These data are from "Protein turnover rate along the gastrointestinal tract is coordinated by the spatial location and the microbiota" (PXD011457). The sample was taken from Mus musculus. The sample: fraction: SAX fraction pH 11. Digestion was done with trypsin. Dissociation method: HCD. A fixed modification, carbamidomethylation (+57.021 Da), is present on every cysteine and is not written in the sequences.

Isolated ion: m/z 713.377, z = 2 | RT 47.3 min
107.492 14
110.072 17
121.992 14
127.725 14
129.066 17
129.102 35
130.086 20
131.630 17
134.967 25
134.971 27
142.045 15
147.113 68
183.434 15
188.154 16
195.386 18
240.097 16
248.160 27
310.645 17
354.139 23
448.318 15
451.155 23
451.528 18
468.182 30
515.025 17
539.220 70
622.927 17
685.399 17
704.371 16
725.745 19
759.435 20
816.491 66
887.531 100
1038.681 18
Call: (-17.03)-QQNNAALERGLTK, probability 99%
Elemental formula: C59H100N20O21
Calculated mass: 1424.7372 Da
Explained intensity: 59%
Bond coverage: 7 of 12
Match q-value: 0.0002
Protein's organism: Mus musculus
Measured neutral mass: 1424.739 Da
Residues the ladder does not order: Q1-Q2, L7-L11
Fragment ions:
107.492 14 ?
110.072 17 ?
121.992 14 ?
127.725 14 ?
129.066 17 ?
129.102 35 y1-H2O
130.086 20 y1-NH3
131.630 17 ?
134.967 25 ?
134.971 27 ?
142.045 15 ?
147.113 68 y1
183.434 15 ?
188.154 16 ?
195.386 18 ?
240.097 16 b2
248.160 27 y2
310.645 17 ?
354.139 23 b3
448.318 15 ?
451.155 23 b4-NH3
451.528 18 ?
468.182 30 b4
515.025 17 ?
539.220 70 b5
622.927 17 ?
685.399 17 y6-H2O
704.371 16 precursor-H2O²⁺
725.745 19 ?
759.435 20 ?
816.491 66 y7
887.531 100 y8
1038.681 18 ?